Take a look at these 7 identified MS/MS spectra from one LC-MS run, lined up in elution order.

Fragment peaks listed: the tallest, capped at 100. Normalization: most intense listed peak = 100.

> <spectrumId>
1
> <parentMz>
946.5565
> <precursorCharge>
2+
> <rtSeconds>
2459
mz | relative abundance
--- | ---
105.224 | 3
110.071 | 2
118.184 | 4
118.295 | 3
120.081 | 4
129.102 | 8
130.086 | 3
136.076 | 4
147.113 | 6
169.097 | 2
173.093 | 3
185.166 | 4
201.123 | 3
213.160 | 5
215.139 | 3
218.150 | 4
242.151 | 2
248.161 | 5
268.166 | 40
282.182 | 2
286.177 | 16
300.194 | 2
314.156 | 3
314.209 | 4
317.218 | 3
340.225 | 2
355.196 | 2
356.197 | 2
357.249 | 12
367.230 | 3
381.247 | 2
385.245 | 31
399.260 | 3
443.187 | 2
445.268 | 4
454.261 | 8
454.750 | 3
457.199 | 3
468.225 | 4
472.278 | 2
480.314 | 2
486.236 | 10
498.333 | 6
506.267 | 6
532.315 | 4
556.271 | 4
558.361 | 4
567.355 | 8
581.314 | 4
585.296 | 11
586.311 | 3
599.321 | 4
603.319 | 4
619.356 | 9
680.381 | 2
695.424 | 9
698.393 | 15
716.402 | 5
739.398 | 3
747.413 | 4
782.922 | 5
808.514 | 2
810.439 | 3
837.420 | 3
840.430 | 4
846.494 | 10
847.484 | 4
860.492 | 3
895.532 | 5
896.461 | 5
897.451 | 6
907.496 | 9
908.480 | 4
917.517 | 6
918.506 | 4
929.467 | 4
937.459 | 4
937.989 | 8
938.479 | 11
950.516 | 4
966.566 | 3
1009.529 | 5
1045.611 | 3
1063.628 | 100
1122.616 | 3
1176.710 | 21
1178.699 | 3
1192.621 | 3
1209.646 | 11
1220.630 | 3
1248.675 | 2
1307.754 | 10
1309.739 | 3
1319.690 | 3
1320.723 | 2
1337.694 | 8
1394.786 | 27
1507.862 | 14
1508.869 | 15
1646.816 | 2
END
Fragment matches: 110.07 = imm(H); 129.10 = y1-H2O; 130.09 = y1-NH3; 147.11 = y1; 169.10 = internal PA; 173.09 = b2; 185.17 = internal LV-CO; 201.12 = y2-NH3; 213.16 = internal LV; 215.14 = internal TL; 218.15 = y2; 242.15 = internal IQ; 268.17 = b3-H2O; 282.18 = internal LPA; 286.18 = b3; 300.19 = y3-NH3; 314.21 = internal TLV; 317.22 = y3; 357.25 = a4; 367.23 = b4-H2O; 385.25 = b4; 480.31 = b5-H2O; 498.33 = b5; 532.32 = y10^2; 558.36 = y5; 567.36 = b6-H2O; 619.36 = internal PASLHI; 695.42 = y6; 698.39 = b7-H2O; 716.40 = b7; 808.51 = y7; 895.53 = y8; 966.57 = y9; 1045.61 = y10-H2O; 1063.63 = y10; 1176.71 = y11; 1307.75 = y12; 1394.79 = y13; 1507.86 = y14; 1508.87 = y14 M+1
Call: ATLVISMLPASLHIQVAK
Probability: 0.99
Mods: none; Precursor mass error: +1.0 ppm; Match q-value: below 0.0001; Neutral mass: 1891.098 Da
Probable co-eluting peptide: VNDNLQSLISRFEETK, charge 2, m/z 946.99; its peaks: 248.16 = y2; 443.19 = b4; 556.27 = b5; 1009.53 = y8; 1122.62 = y9; 1209.65 = y10

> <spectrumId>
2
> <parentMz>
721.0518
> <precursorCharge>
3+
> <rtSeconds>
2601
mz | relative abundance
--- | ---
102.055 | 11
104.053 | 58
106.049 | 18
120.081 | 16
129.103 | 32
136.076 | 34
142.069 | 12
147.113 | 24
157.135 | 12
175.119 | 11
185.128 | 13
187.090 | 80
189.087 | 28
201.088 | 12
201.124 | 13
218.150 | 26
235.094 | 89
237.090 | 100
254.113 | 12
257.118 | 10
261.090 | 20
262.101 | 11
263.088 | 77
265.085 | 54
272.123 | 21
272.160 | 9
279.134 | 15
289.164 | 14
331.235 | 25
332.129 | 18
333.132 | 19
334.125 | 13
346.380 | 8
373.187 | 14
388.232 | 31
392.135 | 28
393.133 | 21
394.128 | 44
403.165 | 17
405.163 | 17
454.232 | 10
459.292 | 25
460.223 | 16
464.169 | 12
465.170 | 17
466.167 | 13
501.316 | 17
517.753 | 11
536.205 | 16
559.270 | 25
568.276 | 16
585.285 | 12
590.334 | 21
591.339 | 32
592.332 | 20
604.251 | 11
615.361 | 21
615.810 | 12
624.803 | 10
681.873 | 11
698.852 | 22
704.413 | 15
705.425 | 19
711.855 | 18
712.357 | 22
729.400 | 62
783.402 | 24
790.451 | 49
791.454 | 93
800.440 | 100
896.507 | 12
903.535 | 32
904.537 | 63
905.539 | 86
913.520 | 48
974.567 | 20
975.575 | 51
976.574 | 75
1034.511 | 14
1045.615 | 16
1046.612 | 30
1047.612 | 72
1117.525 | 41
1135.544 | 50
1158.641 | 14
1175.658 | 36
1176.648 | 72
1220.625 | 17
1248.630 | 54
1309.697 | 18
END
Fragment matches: 136.08 = imm(Y); 175.12 = y1; 261.09 = b2-H2O; 289.16 = y2; 388.23 = y3; 501.32 = y4; 517.75 = b9^2; 559.27 = b10-H2O^2; 568.28 = b10^2; 615.36 = y5; 615.81 = b11-H2O^2; 729.40 = y6; 783.40 = y7-NH3; 800.44 = y7; 896.51 = y8-NH3; 913.52 = y8; 1117.53 = b10-H2O; 1135.54 = b10; 1220.63 = a11; 1248.63 = b11
Call: YDNSIRGDLTIIANNIVNR
Probability: 0.99
Mods: none; Precursor mass error: +2.2 ppm; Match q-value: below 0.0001; Neutral mass: 2160.134 Da

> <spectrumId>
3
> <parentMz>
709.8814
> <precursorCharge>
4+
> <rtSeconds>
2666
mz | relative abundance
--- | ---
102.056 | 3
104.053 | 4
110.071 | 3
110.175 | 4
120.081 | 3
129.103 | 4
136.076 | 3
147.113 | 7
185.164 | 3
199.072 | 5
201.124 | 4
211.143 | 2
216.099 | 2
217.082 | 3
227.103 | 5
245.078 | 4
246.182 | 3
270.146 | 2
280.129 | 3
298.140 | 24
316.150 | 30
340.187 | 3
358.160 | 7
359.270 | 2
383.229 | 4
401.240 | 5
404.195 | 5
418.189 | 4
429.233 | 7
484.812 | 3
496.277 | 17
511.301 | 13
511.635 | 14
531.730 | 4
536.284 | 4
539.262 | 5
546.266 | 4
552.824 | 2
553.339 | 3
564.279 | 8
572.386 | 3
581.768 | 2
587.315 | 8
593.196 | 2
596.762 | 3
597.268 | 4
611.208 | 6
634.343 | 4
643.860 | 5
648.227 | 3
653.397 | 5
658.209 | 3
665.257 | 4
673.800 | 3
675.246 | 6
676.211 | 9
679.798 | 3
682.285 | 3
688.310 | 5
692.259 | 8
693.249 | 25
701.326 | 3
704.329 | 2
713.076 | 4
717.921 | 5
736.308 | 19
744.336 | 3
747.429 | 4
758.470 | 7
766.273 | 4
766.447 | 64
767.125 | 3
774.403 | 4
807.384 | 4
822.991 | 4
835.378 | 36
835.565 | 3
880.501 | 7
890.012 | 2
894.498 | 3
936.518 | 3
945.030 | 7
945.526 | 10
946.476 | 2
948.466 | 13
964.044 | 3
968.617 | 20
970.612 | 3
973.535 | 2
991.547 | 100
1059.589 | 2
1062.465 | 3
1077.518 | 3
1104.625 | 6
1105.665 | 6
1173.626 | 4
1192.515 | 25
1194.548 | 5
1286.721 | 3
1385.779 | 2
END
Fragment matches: 102.06 = imm(E); 104.05 = imm(M); 110.07 = imm(H); 120.08 = imm(F); 129.10 = y1-H2O; 147.11 = y1; 246.18 = y2; 340.19 = internal IPE; 358.16 = internal IED; 359.27 = y3; 418.19 = b7^2; 484.81 = y9^2; 511.30 = y14^3; 511.64 = y14^3 M+1; 539.26 = b9^2; 553.34 = y10^2; 564.28 = internal PELSH; 572.39 = y5; 596.76 = b10^2; 597.27 = b10^2 M+1; 653.40 = y12^2; 717.92 = y13^2; 736.31 = b6; 758.47 = y7; 766.45 = y14^2; 807.38 = a7; 822.99 = y15^2; 835.38 = b7; 880.50 = y16^2; 936.52 = y17-NH3^2; 945.03 = y17^2; 945.53 = y17^2 M+1; 948.47 = b8; 968.62 = y9; 1077.52 = b9; 1105.67 = y10; 1192.52 = b10; 1286.72 = y23-H2O^2
Call: MDRFGEVIEDIPELSHPISVVNLVK
Probability: 0.99
Mods: none; Precursor mass error: +4.4 ppm; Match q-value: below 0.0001; Neutral mass: 2835.496 Da

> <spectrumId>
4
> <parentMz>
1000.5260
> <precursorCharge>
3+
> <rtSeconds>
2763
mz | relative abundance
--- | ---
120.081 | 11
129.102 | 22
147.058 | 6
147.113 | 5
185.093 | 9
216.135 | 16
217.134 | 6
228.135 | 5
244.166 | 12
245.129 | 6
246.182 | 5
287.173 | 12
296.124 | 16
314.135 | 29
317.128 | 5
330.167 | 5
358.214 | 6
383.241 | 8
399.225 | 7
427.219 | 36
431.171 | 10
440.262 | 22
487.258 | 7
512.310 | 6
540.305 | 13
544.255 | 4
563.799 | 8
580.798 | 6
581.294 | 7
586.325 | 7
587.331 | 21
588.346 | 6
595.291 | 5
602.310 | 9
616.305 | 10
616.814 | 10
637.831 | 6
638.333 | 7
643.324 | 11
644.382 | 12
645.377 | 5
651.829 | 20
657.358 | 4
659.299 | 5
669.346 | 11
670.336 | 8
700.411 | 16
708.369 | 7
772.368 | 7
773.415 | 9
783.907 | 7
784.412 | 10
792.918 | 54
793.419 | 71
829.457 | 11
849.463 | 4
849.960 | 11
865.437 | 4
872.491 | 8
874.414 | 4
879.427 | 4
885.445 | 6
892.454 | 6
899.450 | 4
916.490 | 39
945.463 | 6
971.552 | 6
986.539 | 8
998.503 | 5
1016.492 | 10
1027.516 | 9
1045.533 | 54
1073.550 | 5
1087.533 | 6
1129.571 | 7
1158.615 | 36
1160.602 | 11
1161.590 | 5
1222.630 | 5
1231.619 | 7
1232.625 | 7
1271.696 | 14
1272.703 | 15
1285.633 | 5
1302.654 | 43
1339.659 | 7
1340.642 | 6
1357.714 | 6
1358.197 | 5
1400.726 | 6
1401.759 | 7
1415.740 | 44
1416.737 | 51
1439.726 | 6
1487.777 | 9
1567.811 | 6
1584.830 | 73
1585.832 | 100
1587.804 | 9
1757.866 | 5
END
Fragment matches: 120.08 = imm(F); 129.10 = y1-H2O; 147.11 = y1; 185.09 = internal PS; 216.14 = b2; 217.13 = internal PF-CO; 245.13 = internal PF; 246.18 = y2; 287.17 = b3; 296.12 = internal PSE-H2O; 314.14 = internal PSE; 317.13 = internal C[+71.0371]AA; 330.17 = internal SEL; 358.21 = internal PFI; 383.24 = y3; 427.22 = internal IPSE; 431.17 = internal NC[+71.0371]AA; 440.26 = y4; 487.26 = internal PFIE; 540.31 = internal PSELI; 580.80 = b10^2; 581.29 = b10^2 M+1; 586.33 = internal PFIEV; 587.33 = y5; 616.31 = b11^2; 643.32 = b12-NH3^2; 644.38 = b6; 651.83 = b12^2; 669.35 = internal PSELIE; 700.41 = y6; 708.37 = b13^2; 773.42 = b7; 783.91 = y14-H2O^2; 784.41 = y14-NH3^2; 792.92 = y14^2; 793.42 = y14^2 M+1; 829.46 = y7; 849.46 = y15^2; 872.49 = b8; 916.49 = y8; 986.54 = b9; 1027.52 = y9-H2O; 1045.53 = y9; 1158.62 = y10; 1231.62 = b11; 1232.63 = b11 M+1; 1271.70 = y11; 1272.70 = y11 M+1; 1285.63 = b12-NH3; 1302.65 = b12; 1415.74 = b13; 1416.74 = b13 M+1; 1487.78 = y13; 1567.81 = y14-NH3; 1584.83 = y14; 1585.83 = y14 M+1
Call: SKAPFIEVNC[+71.0371]AAIPSELIESELFGHVK
Probability: 0.90
Neutral mass: 2998.556 Da

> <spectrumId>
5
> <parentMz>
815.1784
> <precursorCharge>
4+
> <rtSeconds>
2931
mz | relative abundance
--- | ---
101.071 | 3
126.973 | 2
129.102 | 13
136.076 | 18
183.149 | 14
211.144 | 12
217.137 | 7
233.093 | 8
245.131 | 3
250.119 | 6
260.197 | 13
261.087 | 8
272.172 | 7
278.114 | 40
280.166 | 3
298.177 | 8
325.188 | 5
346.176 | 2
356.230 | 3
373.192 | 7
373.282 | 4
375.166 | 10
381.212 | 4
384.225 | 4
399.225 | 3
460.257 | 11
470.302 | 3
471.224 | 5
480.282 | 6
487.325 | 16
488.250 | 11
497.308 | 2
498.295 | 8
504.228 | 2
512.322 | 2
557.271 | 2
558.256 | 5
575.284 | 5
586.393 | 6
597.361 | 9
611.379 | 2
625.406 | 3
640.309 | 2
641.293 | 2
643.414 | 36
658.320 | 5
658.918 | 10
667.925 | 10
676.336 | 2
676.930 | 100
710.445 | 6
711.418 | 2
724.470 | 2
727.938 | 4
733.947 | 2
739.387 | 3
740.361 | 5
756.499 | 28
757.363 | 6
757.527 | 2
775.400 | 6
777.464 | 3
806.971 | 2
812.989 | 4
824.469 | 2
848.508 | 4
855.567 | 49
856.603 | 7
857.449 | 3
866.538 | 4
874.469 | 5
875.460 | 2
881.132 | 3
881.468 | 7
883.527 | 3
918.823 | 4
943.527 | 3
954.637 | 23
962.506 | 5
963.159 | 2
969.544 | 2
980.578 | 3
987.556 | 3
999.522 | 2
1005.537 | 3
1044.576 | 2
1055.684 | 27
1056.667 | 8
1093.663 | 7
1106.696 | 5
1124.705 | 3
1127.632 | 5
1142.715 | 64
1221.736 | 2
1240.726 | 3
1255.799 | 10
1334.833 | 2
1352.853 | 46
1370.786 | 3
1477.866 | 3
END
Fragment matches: 101.07 = imm(Q); 217.14 = a2; 245.13 = b2; 272.17 = y2; 373.19 = b3; 399.23 = y7-NH3^2; 504.23 = b4; 727.94 = y13^2; 777.46 = y14^2; 812.99 = y15^2; 848.51 = y16^2; 881.13 = y25^3; 881.47 = y25^3 M+1; 918.82 = y26^3; 943.53 = y8; 962.51 = y27^3; 1127.63 = y10; 1240.73 = y11
Call: MLQMLGDSKEDADQAAVTILALETKLAEPR
Probability: 0.90
Mods: none; Precursor mass error: +5.0 ppm; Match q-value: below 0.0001; Neutral mass: 3256.684 Da
Probable co-eluting peptide: YNPLSTVVLGVNLKL, charge 2, m/z 815.48; its peaks: 260.20 = y2; 278.11 = b2; 373.28 = y3; 375.17 = b3; 487.33 = y4; 488.25 = b4; 575.28 = b5; 586.39 = y5; 643.41 = y6; 676.34 = b6; 756.50 = y7; 775.40 = b7; 855.57 = y8; 874.47 = b8; 954.64 = y9; 987.56 = b9; 1044.58 = b10; 1055.68 = y10; 1142.72 = y11; 1255.80 = y12; 1352.85 = y13

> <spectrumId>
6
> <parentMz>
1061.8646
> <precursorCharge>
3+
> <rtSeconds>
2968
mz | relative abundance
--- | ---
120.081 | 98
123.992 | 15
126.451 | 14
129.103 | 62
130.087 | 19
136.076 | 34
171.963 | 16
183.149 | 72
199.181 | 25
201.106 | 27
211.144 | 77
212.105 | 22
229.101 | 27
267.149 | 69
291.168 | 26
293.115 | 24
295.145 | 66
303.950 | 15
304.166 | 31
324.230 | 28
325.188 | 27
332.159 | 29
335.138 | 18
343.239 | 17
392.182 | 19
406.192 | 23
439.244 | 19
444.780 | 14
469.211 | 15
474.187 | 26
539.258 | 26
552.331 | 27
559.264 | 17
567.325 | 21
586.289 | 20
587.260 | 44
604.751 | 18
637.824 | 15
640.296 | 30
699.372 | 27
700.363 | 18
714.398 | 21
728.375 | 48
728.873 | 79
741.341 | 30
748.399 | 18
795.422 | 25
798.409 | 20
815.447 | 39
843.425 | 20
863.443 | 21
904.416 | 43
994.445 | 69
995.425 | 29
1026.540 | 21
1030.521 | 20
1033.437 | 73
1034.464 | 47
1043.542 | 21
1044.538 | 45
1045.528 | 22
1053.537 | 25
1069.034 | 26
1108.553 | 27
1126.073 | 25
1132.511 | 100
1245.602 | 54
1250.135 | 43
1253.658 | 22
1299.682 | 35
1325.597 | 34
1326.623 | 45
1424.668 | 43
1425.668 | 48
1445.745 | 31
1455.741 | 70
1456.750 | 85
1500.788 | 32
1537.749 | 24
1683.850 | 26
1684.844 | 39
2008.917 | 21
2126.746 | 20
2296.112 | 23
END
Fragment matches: 120.08 = imm(F); 129.10 = y1-H2O; 130.09 = y1-NH3; 136.08 = imm(Y); 212.11 = internal PGG; 267.15 = a2; 291.17 = y3; 295.15 = b2; 324.23 = internal PLI; 325.19 = internal PGGI; 392.18 = internal YEV; 406.19 = y4; 587.26 = b4; 640.30 = y6; 728.38 = y13^2; 728.87 = y13^2 M+1; 741.34 = y7; 904.42 = y8; 1026.54 = b18^2; 1033.44 = y9; 1132.51 = y10; 1245.60 = y11; 1455.74 = y13; 1683.85 = y15; 1684.84 = y15 M+1
Call: FFYEVTFNKPGGIPMPLIVEYTYADGSK
Probability: 0.90
Mods: none; Precursor mass error: +1.4 ppm; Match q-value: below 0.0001; Neutral mass: 3182.572 Da
Probable co-eluting peptide: TAGQEVIVSMLPVMDDFDR, charge 2, m/z 1062.01; its peaks: 586.29 = b6; 699.37 = b7; 1325.60 = y11; 1424.67 = y12; 1456.75 = b14; 1537.75 = y13

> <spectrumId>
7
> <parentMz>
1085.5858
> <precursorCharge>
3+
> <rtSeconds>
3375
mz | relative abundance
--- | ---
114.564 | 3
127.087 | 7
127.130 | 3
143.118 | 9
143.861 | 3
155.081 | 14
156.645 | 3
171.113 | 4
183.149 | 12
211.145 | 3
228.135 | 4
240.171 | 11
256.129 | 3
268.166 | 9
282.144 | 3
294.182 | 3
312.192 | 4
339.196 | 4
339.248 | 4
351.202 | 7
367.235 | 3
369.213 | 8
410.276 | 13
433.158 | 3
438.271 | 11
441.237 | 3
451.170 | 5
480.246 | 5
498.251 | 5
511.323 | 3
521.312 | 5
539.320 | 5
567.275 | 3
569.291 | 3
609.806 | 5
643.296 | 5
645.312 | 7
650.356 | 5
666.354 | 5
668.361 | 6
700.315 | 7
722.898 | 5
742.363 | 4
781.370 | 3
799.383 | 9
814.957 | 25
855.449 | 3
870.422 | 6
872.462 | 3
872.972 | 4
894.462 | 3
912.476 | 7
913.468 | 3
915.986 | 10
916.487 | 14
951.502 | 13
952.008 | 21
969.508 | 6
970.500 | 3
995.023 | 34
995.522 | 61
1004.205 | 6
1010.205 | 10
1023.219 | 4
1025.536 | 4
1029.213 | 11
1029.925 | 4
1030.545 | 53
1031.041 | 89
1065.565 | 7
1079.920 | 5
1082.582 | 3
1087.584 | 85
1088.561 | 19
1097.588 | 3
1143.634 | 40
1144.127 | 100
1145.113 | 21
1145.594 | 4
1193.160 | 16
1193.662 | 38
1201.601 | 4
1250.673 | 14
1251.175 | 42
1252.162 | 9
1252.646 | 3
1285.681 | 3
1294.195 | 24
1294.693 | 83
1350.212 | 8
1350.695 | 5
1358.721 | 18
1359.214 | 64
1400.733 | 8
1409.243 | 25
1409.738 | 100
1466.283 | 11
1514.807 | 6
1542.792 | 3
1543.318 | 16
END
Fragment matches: 143.12 = a2; 171.11 = b2; 228.14 = b3; 268.17 = internal GPI; 294.18 = internal PIT-H2O; 312.19 = internal PIT; 367.24 = internal VGPI; 369.21 = internal GPIT; 410.28 = a5; 433.16 = internal TESD; 438.27 = b5; 441.24 = internal PITE; 511.32 = a6; 521.31 = b6-H2O; 539.32 = b6; 609.81 = y11^2; 643.30 = internal PITESD; 645.31 = y6; 650.36 = b7-H2O; 666.35 = y12^2; 668.36 = b7; 722.90 = y13^2; 814.96 = y15^2; 870.42 = b9; 872.46 = y16^2; 915.99 = y17^2; 916.49 = y17^2 M+1; 951.50 = y18^2; 952.01 = y18^2 M+1; 995.02 = y19^2; 995.52 = y19^2 M+1; 1030.55 = y20^2; 1031.04 = y20^2 M+1; 1079.92 = prec-NH3^3; 1082.58 = b11; 1143.63 = y22^2; 1144.13 = y22^2 M+1; 1193.16 = y23^2; 1193.66 = y23^2 M+1; 1201.60 = y11-NH3; 1250.67 = y24^2; 1285.68 = y25-NH3^2; 1294.20 = y25^2; 1350.21 = y26-NH3^2; 1358.72 = y26^2; 1400.73 = y27-NH3^2; 1409.24 = y27^2; 1542.79 = y30^2
Call: AVGPITESDVLLASASDAIIIGFNVRPMGNAR
Probability: 0.99
Mods: none; Precursor mass error: +7.0 ppm; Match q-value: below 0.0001; Neutral mass: 3253.736 Da

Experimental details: Species listed for the study: Cellulophaga lytica and Pseudosulfitobacter pseudonitzschiae. Sample conditions: material: cells from agar colonies; medium: RMAR agar (1.2% agar). Protease for the digest: trypsin. The fragmentation method was HCD, and the measurements were made on Orbitrap Exploris 480.